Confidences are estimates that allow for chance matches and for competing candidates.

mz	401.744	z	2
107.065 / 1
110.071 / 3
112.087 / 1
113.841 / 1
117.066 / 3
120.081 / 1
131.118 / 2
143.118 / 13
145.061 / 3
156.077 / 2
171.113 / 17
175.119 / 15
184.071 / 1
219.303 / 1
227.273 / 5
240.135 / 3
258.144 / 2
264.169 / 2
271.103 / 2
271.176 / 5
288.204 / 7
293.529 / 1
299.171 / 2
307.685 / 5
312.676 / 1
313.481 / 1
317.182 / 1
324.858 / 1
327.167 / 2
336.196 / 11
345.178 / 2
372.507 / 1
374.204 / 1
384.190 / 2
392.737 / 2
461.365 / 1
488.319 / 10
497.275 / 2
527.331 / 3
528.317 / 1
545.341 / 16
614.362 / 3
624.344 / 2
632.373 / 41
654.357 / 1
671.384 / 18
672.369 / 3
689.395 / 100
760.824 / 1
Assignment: LGSGSILR (confidence 99%)
Cleavages seen: 6 of 7
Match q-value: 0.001
Precursor neutral mass: 801.473 Da
Residues whose order the peaks leave open: S5-I6
Identified fragments: y1 = 175.12, y2 = 288.20, y4 = 488.32, y5 = 545.34, y6 = 632.37, y7 = 689.40, b2 = 171.11, b3 = 258.14, y2-17 = 271.18, y5-18 = 527.33, y5-17 = 528.32, y5-18^2 = 264.17, y6-18 = 614.36, y6-18^2 = 307.69, y7-18 = 671.38, y7-17 = 672.37, y7-18^2 = 336.20, b3-18 = 240.14, b5-18 = 384.19, b6-18 = 497.28, a2 = 143.12, p-18^2 = 392.74, internal GS-28 = 117.07, internal GS = 145.06, internal SGSI = 345.18, imm R-17 = 112.09

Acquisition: Protein digestion was performed with trypsin. Peptides were fragmented with HCD.